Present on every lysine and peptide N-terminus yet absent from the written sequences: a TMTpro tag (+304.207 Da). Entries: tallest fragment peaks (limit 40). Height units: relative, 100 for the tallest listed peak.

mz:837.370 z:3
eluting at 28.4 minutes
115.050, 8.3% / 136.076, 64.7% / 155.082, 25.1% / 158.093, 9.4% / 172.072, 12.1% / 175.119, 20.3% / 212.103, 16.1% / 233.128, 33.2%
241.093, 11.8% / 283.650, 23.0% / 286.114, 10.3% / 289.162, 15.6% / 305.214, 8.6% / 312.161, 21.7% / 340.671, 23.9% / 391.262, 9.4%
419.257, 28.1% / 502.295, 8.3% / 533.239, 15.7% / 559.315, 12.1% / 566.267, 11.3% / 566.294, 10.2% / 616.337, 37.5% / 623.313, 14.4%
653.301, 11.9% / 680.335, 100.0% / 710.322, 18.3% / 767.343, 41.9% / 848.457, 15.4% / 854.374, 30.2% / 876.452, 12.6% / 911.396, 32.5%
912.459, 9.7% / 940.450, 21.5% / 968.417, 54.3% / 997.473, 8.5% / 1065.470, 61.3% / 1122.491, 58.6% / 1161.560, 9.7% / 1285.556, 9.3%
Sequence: NM[Oxidation]GGPYGGGNYGPGGSGGSGGYGGR
Assignment confidence: secure, 99%
Mods: oxidation on M2 | Elemental formula: C98[13C]7H153N31[15N]2O37S | Calculated mass: 2509.1001 Da | Share of listed intensity explained: 86% | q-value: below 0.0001 | Protein: Heterogeneous nuclear ribonucleoproteins A2/B1 (HNRNPA2B1, P22626) | Taxon: Homo sapiens | Precursor neutral mass: 2509.088 Da | Order not shown by the fragments: P5-Y6, G8-N10, G20-Y22
Fragment annotation:
- 175.119: y1 +R
- 289.162: y3 +GG
- 566.267: y6 +GGY
- 653.301: y7 +S
- 710.322: y8 +G
- 767.343: y9 +G
- 854.374: y10 +S
- 911.396: y11 +G
- 968.417: y12 +G
- 1065.470: y13 +P
- 533.239: y13^2
- 1122.491: y14 +G
- 1285.556: y15 +Y
- 419.257: b1 +N
- 566.294: b2 +M[Oxidation]
- 623.313: b3 +G
- 680.335: b4 +G
- 940.450: b6 +PY
- 997.473: b7 +G
- 158.093: y1-17
- 502.295: b2-64
- 559.315: b3-64
- 616.337: b4-64
- 876.452: b6-64
- 1161.560: b10-64
- 391.262: a1
- 912.459: a6
- 115.050: int(GG)
- 155.082: int(GP)
- 172.072: int(GN)
- 212.103: int(GGP)
- 286.114: int(GGGN)
- 136.076: Imm-Y
- 305.214: intact tag

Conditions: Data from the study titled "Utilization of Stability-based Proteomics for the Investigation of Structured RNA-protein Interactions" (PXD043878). Organism: Homo sapiens. The proteins underwent trypsin digestion. Acquired on Orbitrap Exploris 480 with HCD.